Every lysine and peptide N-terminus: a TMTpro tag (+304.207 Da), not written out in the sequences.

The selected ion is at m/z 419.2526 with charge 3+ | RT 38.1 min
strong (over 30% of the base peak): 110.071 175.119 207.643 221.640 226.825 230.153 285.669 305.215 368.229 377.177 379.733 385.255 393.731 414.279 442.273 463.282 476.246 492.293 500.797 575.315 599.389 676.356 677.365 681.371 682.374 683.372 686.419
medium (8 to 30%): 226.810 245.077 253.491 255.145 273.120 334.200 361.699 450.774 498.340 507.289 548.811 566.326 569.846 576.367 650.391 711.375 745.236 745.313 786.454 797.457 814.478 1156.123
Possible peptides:
1. HQSTLPLR 99%
Elemental formula: C49[13C]7H95N15[15N]2O15
Calculated monoisotopic mass: 1254.7369 Da
Mass error: -0.7 ppm
Explained intensity: 37%
Bonds covered: 6 of 7
Residues the ladder does not order: P6-L7
Labelled peaks: 110.071 is immonium H, 175.119 is y(1), 221.640 is b(1)²⁺, 285.669 is b(2)²⁺, 305.215 is cleaved tag, 368.229 is y(3)-NH3, 385.255 is y(3), 414.279 is a(1), 442.273 is b(1), 498.340 is y(4), 599.389 is y(5), 686.419 is y(6), 797.457 is y(7)-NH3, 814.478 is y(7)

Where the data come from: Protease for the digest: trypsin. Note that the instrument was Orbitrap Fusion Lumos.